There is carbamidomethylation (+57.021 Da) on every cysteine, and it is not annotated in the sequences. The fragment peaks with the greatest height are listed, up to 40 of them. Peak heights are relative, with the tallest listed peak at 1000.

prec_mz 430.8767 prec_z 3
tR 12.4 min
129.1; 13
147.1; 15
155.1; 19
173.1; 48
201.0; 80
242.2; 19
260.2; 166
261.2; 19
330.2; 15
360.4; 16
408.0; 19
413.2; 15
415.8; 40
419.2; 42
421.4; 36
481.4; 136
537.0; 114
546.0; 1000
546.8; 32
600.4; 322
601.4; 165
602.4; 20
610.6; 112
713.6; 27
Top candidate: AEEIEEEARSK, probability 99%
Error: -1.3 ppm
Backbone bonds with an ion: 3 of 10
Protein: Global transcriptional regulator CodY (codY, P39779)
Residues: 159-169
Organism: Bacillus subtilis
Order not shown by the fragments: I4-K11
Fragment annotation:
481.4  y8++
546.0  y9++
610.6  y10++
201.0  b2
537.0  y9-H2O++
173.1  a2

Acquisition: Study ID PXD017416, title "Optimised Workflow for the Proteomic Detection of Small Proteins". Source species: Bacillus subtilis subsp. subtilis str. 168. Cells sonicated; optional small-protein enrichment on 8.5 nm pore styrene-divinylbenzene resin; TCEP/iodoacetamide; digestion with trypsin, Lys-C or Arg-C (RapiGest in main experiment); C18 tips; nanoLC C18 20 cm; top20 CID on Orbitrap Elite or top10 HCD on Q Exactive. Conditions of this sample: strain: 168 trp+; material: cells (intracellular proteins); extract: Lys-C digest; method: LTQ Orbitrap Elite, CID. The digest was prepared with trypsin. Acquired with CID fragmentation. Fragment tolerance: 0.5 m/z.